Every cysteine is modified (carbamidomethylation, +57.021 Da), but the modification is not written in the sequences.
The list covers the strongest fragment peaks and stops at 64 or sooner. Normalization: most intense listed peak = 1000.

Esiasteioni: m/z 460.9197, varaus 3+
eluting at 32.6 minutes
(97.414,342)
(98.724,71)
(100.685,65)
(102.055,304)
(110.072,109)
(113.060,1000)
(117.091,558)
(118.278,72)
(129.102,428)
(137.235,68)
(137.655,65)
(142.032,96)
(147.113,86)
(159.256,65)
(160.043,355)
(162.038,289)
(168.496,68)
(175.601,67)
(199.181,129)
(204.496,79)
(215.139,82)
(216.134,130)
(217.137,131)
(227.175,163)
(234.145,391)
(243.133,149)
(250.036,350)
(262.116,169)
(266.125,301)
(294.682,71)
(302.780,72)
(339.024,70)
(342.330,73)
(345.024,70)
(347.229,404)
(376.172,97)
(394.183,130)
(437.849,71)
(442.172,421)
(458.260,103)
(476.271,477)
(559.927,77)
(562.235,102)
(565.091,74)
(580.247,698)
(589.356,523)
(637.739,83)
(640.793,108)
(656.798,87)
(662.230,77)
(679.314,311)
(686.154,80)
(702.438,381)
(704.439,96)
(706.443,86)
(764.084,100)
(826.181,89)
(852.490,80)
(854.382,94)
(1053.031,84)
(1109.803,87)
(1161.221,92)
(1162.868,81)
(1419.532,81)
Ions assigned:
580.247	b5
589.356	y5
476.271	y4
129.102	y1-H2O
347.229	y3
234.145	y2
702.438	y6
679.314	b6
102.055	immonium E
266.125	b2
262.116	b4^2
216.134	y2-H2O
394.183	b3
110.072	immonium H
458.260	y4-H2O
562.235	b5-H2O
376.172	b3-H2O
147.113	y1
Putative peptide: HQQEGVILELSK, 0.99
Theoretical neutral mass: 1379.7409 Da; Precursor error: -2.6 ppm; Matched intensity: 44%; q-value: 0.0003; Species: Glycine max; Precursor neutral mass: 1379.737 Da

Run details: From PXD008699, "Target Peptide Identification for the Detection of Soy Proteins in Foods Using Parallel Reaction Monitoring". Sample from Glycine max. The sample: material: seed (soy ingredient); extract: Tris-HCl urea DTT PVPP buffer, tryptic digest. Digestion enzyme: trypsin. The fragmentation method was HCD, and the measurements were made on Q Exactive.